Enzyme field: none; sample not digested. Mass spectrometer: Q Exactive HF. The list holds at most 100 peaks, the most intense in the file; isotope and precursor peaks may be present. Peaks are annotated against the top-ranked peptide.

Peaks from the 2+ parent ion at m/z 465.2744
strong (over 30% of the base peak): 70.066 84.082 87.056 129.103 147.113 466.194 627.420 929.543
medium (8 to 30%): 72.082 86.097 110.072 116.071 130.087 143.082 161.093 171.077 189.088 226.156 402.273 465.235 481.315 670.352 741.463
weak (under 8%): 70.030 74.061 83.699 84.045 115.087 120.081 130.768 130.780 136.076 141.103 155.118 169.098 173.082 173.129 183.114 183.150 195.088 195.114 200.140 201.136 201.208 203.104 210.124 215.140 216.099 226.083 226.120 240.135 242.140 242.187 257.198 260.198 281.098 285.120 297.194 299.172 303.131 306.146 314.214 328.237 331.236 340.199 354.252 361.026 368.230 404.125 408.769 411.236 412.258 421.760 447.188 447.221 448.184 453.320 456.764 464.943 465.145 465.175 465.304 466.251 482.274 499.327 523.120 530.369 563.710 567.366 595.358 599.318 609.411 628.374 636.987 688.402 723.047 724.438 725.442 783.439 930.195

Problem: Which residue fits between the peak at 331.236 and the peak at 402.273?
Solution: Gap 71.037: alanine (A), residue mass 71.037.

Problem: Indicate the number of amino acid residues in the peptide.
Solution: A total of 9 residues.

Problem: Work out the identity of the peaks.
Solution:
* 147.113 = y1 +K
* 260.198 = y2 +L
* 331.236 = y3 +A
* 402.273 = y4 +A
* 530.369 = y5 +K
* 627.420 = y6 +P
* 314.214 = y6++
* 741.463 = y7 +N
* 421.760 = y8++ +T
* 189.088 = b2 +ST
* 303.131 = b3 +N
* 599.318 = b6 +PKA
* 670.352 = b7 +A
* 783.439 = b8 +L
* 129.103 = y1-H2O
* 130.087 = y1-NH3
* 242.187 = y2-H2O
* 724.438 = y7-NH3
* 171.077 = b2-H2O
* 285.120 = b3-H2O
* 161.093 = a2
* 456.764 = prec-NH3++
* 929.543 = prec
* 297.194 = internal PKA
* 340.199 = internal NPK
* 368.230 = internal PKAA
* 411.236 = internal NPKA
* 481.315 = internal PKAAL
* 70.066 = P immonium
* 74.061 = T immonium
* 84.082 = K-NH3 immonium
* 86.097 = L/I immonium
* 87.056 = N immonium
* 725.442 = y7-NH3 iso1

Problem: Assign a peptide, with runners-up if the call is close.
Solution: STNPKAALK [almost certain]

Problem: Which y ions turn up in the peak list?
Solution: y1, y2, y3, y4, y5, y6, y7 and y8.